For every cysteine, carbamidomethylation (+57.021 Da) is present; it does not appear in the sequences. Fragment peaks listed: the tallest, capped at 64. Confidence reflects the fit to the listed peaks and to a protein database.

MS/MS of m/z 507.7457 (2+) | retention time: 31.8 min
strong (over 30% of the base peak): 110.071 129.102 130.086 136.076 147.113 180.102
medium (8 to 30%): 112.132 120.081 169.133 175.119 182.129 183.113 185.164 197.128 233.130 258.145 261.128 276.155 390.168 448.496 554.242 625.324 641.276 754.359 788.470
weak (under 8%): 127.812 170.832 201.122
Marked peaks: 147.11 = y1; 276.16 = y2; 554.24 = y4; 641.28 = y5; 754.36 = y6; 261.13 = b2; 129.10 = y1-H2O; 130.09 = y1-NH3; 258.15 = y2-H2O; 197.13 = b2-CH4SO; 233.13 = a2; 183.11 = internal LS-H2O; 201.12 = internal LS; 136.08 = imm Y
Possible peptides:
* LM(ox)LSYDEK (prob. 99%)
PTMs: oxidation on M2; Monoisotopic mass: 1013.4739 Da; Error: +2.9 ppm; Explained intensity: 58%; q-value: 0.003; Precursor neutral mass: 1013.477 Da

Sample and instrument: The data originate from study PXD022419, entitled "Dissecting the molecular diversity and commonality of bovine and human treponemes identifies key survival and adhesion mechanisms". Sample details: organism: Treponema pedis; material: cell pellet. The digesting enzyme was trypsin. Tandem mass spectra were obtained on Q Exactive.